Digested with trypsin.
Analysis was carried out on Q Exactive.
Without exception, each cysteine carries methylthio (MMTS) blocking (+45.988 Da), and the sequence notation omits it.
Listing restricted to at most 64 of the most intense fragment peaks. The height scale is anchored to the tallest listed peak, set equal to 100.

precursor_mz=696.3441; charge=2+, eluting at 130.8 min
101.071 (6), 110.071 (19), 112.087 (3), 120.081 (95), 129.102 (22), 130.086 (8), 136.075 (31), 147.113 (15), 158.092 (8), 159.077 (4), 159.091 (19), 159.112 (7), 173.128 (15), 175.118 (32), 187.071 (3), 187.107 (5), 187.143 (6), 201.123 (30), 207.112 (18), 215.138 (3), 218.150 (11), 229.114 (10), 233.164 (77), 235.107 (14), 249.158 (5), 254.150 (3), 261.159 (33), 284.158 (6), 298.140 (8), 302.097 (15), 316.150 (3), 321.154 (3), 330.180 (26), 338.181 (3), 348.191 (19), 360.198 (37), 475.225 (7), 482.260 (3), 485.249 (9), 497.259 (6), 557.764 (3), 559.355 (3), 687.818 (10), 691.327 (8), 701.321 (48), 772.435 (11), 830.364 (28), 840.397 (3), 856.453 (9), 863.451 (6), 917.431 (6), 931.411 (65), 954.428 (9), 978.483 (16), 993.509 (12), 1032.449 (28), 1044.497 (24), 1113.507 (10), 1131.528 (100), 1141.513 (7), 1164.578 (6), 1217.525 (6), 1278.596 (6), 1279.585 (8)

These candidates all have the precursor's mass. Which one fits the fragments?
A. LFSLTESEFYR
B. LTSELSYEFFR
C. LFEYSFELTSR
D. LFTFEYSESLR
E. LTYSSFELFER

LFSLTESEFYR, choice A. Match counts for b and y ions: 11 for A, 3 for B, 4 for C, 4 for D and 3 for E.

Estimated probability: 0.99
Peak labels: 112.087 (imm(R-NH3)); 120.081 (imm(F)); 136.075 (imm(Y)); 158.092 (y1-NH3); 173.128 (internal SL-CO); 175.118 (y1); 187.143 (internal LT-CO); 201.123 (internal SL); 207.112 (internal FS-CO); 215.138 (internal LT); 233.164 (a2); 235.107 (internal FS); 261.159 (b2); 321.154 (y2-NH3); 330.180 (b3-H2O); 338.181 (y2); 348.191 (b3); 485.249 (y3); 701.321 (y5); 830.364 (y6); 931.411 (y7); 1044.497 (y8); 1113.507 (y9-H2O); 1131.528 (y9); 1278.596 (y10)